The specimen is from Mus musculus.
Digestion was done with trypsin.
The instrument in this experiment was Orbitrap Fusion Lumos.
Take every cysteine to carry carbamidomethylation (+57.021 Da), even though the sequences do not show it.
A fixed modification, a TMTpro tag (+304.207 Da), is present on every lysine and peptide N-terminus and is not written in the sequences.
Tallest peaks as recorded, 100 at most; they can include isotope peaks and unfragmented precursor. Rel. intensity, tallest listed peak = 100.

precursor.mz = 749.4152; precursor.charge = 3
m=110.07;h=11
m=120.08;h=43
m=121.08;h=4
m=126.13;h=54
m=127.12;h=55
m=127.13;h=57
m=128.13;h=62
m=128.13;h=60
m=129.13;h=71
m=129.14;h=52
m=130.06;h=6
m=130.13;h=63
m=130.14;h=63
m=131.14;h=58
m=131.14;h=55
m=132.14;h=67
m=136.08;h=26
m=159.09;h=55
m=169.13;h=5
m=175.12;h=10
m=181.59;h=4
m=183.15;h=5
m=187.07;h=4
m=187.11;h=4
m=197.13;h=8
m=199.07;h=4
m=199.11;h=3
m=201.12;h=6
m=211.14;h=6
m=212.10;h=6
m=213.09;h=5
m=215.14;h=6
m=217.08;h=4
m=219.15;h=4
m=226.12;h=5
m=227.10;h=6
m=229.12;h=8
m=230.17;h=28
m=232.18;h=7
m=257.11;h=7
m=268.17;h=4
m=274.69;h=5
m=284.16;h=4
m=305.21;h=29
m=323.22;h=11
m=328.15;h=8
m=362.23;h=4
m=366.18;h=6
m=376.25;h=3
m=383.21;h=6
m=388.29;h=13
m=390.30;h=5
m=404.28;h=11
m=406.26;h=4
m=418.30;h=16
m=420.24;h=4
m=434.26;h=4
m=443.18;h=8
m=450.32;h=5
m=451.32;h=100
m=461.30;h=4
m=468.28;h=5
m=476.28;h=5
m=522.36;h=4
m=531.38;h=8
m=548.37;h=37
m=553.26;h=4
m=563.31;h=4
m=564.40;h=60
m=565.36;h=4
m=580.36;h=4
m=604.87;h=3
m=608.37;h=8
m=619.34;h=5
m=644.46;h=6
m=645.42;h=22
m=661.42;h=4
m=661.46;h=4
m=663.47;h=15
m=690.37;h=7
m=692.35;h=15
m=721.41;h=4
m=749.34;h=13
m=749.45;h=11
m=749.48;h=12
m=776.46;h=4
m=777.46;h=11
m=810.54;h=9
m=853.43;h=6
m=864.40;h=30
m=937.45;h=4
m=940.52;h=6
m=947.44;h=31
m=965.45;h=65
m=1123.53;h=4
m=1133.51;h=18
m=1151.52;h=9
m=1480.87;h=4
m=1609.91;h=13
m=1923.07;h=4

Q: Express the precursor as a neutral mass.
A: In daltons, 2245.224, from (m/z − 1.00728) × 3.

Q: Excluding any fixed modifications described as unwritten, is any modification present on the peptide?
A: Yes, the peptide carries deamidation on N6.

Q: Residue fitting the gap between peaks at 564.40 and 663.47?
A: The gap is 99.07, which matches valine (V), residue mass 99.07.

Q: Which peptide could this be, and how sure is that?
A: GNSEGN[Deamidated]TWLTAFVLK [0.98]

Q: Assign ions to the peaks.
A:
120.08 imm F
121.08 imm F+i
126.13 tag reporter
127.12 tag reporter
127.13 tag reporter
128.13 tag reporter
128.13 tag reporter
129.13 tag reporter
129.14 tag reporter
130.13 tag reporter
130.14 tag reporter
131.14 tag reporter
131.14 tag reporter
132.14 tag reporter
159.09 imm W
187.07 int EG
197.13 int LT-H2O
199.07 int SE-H2O
215.14 int LT
217.08 int SE
305.21 whole tag
362.23 b1
451.32 y1
476.28 b2
563.31 b3
564.40 y2
663.47 y3
692.35 b4
810.54 y4
864.40 b6
937.45 a7
947.44 b7-H2O
965.45 b7
1123.53 a8
1133.51 b8-H2O
1151.52 b8

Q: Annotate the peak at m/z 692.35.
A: The ion at m/z 692.35 is b4, corresponding to the first 4 residues (GNSE), charge 1+.

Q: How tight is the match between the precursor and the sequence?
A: The mass error is -0.1 ppm, as the calculated m/z is 749.4153.

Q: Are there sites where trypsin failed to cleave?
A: No, none.

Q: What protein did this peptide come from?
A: Alpha-2-macroglobulin (A2M, Q7SIH1, Bos taurus), residues 1070 to 1084.